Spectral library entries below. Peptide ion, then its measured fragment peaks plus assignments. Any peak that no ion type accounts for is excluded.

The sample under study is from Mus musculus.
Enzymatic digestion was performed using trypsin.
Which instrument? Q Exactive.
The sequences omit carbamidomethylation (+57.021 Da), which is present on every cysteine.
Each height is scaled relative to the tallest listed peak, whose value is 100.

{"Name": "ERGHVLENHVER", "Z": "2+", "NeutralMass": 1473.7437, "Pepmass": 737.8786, "moz": [110.072,112.087,158.092,167.092,175.119,195.088,269.124,286.151,304.162,403.230,463.204,536.767,540.289,654.331,673.357,728.872,729.370,783.373,821.427,896.456,935.471,995.523,1189.602,1300.641], "RelativeIntensity": [82,12,7,13,100,13,42,29,12,12,23,16,12,31,48,43,65,12,16,36,28,20,27,23], "assignment": ["immonium H","immonium R-NH3","y1-NH3","int(GH-CO)","y1","int(GH)","b2-NH3","b2","y2","y3","b4-NH3","b9++","y4","y5","y11++","precursor-H2O++","precursor-NH3++","y6","b7","y7","b8","y8","y10","b11"]}
Estimated probability: 99%